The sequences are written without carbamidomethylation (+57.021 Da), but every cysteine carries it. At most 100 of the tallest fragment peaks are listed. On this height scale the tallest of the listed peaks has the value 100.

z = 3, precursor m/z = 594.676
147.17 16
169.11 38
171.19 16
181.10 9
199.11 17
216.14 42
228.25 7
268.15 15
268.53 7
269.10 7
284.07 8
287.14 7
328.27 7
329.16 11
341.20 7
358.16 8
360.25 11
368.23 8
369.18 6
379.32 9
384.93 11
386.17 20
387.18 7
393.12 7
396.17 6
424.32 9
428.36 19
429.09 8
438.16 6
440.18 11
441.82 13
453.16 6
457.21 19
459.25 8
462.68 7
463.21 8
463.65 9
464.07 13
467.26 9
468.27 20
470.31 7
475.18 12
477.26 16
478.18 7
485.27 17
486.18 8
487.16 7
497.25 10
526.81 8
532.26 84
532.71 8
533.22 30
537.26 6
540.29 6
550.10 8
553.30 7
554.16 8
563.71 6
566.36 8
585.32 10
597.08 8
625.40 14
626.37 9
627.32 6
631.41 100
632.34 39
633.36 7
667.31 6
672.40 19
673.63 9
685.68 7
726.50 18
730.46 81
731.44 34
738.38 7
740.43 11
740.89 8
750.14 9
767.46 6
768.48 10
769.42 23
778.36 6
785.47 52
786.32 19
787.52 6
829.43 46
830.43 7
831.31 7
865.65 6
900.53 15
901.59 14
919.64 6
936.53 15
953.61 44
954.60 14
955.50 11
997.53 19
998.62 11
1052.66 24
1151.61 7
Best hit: SQLKTNLPAVVVGDNVK [99%]
Mods: none
Molecular formula: C78H136N22O25
Monoisotopic mass: 1781.0047 Da
Intensity explained: 56%
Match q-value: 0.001
Species: Chlamydomonas reinhardtii
Peak labels: 147.17 (y1+), 199.11 (b2-NH3+), 216.14 (b2+), 228.25 (y2-H2O+), 329.16 (b3+), 360.25 (y3+), 441.82 (b8++ or y9-H2O++), 457.21 (b4+ or y4-H2O+), 468.27 (b9-H2O++), 475.18 (y4+), 477.26 (b9++), 526.81 (b10++), 532.26 (y5+), 540.29 (b5-H2O+), 631.41 (y6+), 632.34 (y6+ M+1), 672.40 (b6+), 730.46 (y7+), 731.44 (y7+ M+1), 767.46 (b7-H2O+), 768.48 (b7-NH3+), 769.42 (b15++), 785.47 (b7+), 786.32 (b7+ M+1), 829.43 (y8+), 830.43 (y8+ M+1), 900.53 (y9+), 953.61 (b9+), 954.60 (b9+ M+1), 997.53 (y10+), 998.62 (y10+ M+1), 1052.66 (b10+), 1151.61 (b11+)

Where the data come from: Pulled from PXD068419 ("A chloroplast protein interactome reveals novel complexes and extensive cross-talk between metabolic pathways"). In terms of species, the sample is from Chlamydomonas reinhardtii. The digest was prepared with trypsin. These spectra were measured on Orbitrap Fusion Lumos. The fragment scans are low resolution (about ±0.5 m/z).